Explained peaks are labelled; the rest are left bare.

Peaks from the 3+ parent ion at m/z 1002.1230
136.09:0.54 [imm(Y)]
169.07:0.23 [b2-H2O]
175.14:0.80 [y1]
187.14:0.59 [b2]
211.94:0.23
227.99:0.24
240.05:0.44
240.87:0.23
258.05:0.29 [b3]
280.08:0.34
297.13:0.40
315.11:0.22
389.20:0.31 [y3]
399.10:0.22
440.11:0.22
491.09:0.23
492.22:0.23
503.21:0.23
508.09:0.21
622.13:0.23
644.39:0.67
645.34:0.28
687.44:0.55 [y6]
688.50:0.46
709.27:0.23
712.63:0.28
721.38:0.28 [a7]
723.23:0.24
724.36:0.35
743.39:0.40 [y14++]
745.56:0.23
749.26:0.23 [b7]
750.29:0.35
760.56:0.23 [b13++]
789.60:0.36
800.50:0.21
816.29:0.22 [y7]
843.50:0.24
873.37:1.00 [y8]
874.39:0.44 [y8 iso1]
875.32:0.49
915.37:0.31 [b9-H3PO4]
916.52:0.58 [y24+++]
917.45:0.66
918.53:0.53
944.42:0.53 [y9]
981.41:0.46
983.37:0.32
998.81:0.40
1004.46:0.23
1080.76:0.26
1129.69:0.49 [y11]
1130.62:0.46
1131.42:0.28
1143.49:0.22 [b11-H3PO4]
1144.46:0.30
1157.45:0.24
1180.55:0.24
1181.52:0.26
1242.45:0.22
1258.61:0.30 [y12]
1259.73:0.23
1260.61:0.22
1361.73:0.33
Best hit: VSADYGRPS[+79.9663]LDYDNLEQGAGEANIVDR
Probability: 0.95
Modified residues: phosphorylation on S9 | Calculated mass: 3003.3247 Da | Error: +7.5 ppm | Share of listed intensity explained: 38% | Backbone bonds with an ion: 12 of 26 | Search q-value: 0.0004 | Protein match: Phospholipid-transporting ATPase DNF1 (DNF1, P32660) | Species: Saccharomyces cerevisiae

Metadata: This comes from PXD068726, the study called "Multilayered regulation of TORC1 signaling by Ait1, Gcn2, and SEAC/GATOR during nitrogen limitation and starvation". The sample originates from Saccharomyces cerevisiae. The protein sample was treated with trypsin for digestion. Instrument | Orbitrap Fusion Lumos. Fragments were measured at unit resolution, so match them within 0.5 m/z.